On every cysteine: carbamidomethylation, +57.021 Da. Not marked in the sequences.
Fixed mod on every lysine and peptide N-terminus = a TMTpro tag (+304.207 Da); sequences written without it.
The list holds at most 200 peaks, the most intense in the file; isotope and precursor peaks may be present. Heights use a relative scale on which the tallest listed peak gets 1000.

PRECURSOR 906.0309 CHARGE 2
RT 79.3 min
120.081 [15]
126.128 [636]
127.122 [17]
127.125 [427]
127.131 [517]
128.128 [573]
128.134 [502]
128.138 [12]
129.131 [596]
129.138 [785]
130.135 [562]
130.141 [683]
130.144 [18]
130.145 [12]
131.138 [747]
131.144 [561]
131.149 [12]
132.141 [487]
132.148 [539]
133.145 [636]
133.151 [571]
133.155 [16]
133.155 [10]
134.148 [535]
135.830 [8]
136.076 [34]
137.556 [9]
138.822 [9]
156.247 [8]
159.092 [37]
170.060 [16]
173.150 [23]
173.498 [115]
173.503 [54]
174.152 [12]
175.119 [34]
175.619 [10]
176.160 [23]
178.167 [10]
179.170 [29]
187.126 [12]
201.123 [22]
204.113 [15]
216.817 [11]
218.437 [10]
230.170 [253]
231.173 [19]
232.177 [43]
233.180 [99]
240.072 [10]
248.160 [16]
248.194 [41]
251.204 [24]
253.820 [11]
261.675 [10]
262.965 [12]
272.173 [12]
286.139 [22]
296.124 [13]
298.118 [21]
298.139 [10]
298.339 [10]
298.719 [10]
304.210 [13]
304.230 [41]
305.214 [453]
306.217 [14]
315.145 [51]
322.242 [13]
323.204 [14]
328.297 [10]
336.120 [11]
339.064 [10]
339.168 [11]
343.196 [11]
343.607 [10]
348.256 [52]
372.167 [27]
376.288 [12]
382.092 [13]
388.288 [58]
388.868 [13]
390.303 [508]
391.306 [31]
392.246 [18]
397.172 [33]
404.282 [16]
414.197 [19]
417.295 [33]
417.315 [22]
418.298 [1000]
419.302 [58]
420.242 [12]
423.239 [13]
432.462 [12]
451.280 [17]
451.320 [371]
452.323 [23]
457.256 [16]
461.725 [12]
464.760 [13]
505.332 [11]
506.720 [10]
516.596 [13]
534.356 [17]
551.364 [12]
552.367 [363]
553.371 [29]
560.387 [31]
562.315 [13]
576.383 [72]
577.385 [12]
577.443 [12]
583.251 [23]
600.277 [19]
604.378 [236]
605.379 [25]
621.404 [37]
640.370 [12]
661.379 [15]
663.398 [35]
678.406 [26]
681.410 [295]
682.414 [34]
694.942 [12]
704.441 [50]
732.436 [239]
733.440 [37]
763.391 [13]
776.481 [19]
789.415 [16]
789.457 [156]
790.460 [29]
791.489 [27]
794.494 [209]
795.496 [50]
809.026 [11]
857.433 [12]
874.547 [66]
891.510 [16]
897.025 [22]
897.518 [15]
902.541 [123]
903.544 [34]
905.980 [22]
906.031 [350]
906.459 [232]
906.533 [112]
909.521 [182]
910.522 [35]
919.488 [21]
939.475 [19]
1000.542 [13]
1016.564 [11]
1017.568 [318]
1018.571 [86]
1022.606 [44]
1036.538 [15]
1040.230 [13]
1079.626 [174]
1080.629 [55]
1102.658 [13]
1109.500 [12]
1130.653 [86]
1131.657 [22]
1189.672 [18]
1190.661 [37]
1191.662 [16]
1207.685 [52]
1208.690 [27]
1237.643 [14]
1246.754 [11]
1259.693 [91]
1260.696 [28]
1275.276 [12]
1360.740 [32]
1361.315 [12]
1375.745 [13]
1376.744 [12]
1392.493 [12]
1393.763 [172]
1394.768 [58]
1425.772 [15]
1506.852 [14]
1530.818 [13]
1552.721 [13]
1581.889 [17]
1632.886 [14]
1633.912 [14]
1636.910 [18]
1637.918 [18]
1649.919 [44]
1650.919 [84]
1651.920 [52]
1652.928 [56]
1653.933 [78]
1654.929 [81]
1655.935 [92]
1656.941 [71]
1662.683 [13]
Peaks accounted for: [(451.32, "y1+ +K"), (552.37, "y2+ +T"), (681.41, "y3+ +E"), (794.49, "y4+ +I"), (909.52, "y5+ +D"), (1022.61, "y6+ +I"), (1079.63, "y7+ +G"), (1207.69, "y8+ +Q"), (1393.76, "y9+ +W"), (418.30, "b1+ +I"), (604.38, "b2+ +W"), (732.44, "b3+ +Q"), (789.46, "b4+ +G"), (902.54, "b5+ +I"), (1017.57, "b6+ +D"), (1130.65, "b7+ +I"), (1259.69, "b8+ +E"), (1360.74, "b9+ +T"), (534.36, "y2-H2O+"), (663.40, "y3-H2O+"), (776.48, "y4-H2O+"), (891.51, "y5-H2O+"), (1189.67, "y8-H2O+"), (1190.66, "y8-NH3+"), (1375.75, "y9-H2O+"), (1000.54, "b6-NH3+"), (390.30, "a1+"), (576.38, "a2+"), (704.44, "a3+"), (874.55, "a5+"), (1102.66, "a7+"), (897.03, "precursor-H2O++"), (906.03, "precursor++"), (286.14, "GID internal"), (315.15, "WQ internal"), (372.17, "WQG internal"), (414.20, "QGID internal"), (159.09, "imm W"), (305.21, "intact tag"), (126.13, "tag reporter"), (127.12, "tag reporter"), (127.13, "tag reporter"), (127.13, "tag reporter"), (128.13, "tag reporter"), (128.13, "tag reporter"), (128.14, "tag reporter"), (129.13, "tag reporter"), (129.14, "tag reporter"), (130.14, "tag reporter"), (130.14, "tag reporter"), (130.14, "tag reporter"), (130.15, "tag reporter"), (131.14, "tag reporter"), (131.14, "tag reporter"), (131.15, "tag reporter"), (132.14, "tag reporter"), (132.15, "tag reporter"), (133.15, "tag reporter"), (133.15, "tag reporter"), (133.16, "tag reporter"), (133.16, "tag reporter"), (134.15, "tag reporter"), (306.22, "intact tag M+1"), (391.31, "a1+ M+1"), (419.30, "b1+ M+1"), (452.32, "y1+ M+1"), (553.37, "y2+ M+1"), (577.39, "a2+ M+1"), (605.38, "b2+ M+1"), (682.41, "y3+ M+1"), (733.44, "b3+ M+1"), (790.46, "b4+ M+1"), (795.50, "y4+ M+1"), (903.54, "b5+ M+1"), (906.53, "precursor++ M+1"), (910.52, "y5+ M+1"), (1018.57, "b6+ M+1"), (1080.63, "y7+ M+1"), (1131.66, "b7+ M+1"), (1191.66, "y8-NH3+ M+1"), (1208.69, "y8+ M+1"), (1260.70, "b8+ M+1"), (1376.74, "y9-H2O+ M+1"), (1394.77, "y9+ M+1")]
Call: IWQGIDIETK (99%)
PTMs: only the fixed ones | Molecular formula: C71[13C]14H137N15[15N]4O23 | Mass error: -0.7 ppm | Neutral mass: 1810.047 Da

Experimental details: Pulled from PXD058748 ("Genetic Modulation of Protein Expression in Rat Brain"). The specimen is from Rattus norvegicus. Whole brain lysed in urea, Lys-C and trypsin digestion, 11-plex or 16-plex TMT labelling, offline basic reversed-phase fractionation, acidic LC-MS/MS on Orbitrap Fusion. Sample details: material: whole brain. Protein digestion was performed with trypsin. The fragmentation method was HCD, and the measurements were made on Orbitrap Fusion.